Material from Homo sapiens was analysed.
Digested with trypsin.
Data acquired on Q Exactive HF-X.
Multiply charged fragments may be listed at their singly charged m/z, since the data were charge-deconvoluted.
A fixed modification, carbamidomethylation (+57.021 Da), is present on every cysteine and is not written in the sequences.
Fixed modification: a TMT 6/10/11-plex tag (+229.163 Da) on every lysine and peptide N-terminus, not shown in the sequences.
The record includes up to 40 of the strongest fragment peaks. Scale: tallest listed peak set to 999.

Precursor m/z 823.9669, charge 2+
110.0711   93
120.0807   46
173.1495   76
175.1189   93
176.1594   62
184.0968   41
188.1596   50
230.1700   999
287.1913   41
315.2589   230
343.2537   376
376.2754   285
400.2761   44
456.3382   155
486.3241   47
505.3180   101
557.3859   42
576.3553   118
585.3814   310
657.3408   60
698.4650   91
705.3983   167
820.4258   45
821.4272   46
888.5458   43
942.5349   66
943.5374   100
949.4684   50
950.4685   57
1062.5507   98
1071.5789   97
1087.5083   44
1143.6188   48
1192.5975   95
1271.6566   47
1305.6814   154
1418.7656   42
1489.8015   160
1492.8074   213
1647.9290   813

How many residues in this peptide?
Length: 10 residues.

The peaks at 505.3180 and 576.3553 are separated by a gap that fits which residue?
Gap: 71.0373 | Match: alanine (A) | Residue mass: 71.0371

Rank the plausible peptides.
IIEIEDEAEK (very strong)

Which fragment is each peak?
ion	m/z
tag ion	230.1700
b1	343.2537
b3	585.3814
y1	376.2754
a1	315.2589
y4	705.3983
b2	456.3382
y3	576.3553
y2	505.3180
y7	1062.5507
b7	1071.5789
b4	698.4650
b6	942.5349
y6 M+1	950.4685
y6	949.4684
b9	1271.6566
y5 M+1	821.4272
y5	820.4258
a3	557.3859

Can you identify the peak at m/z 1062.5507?
Identity of m/z 1062.5507: y7 - the last 7 residues (IEDEAEK), charge 1+.

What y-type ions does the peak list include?
y1, y2, y3, y4, y5, y6 and y7.

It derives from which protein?
Tripartite motif-containing protein 29 (TRIM29, Q14134), residues 282 to 291.

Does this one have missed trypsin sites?
Zero.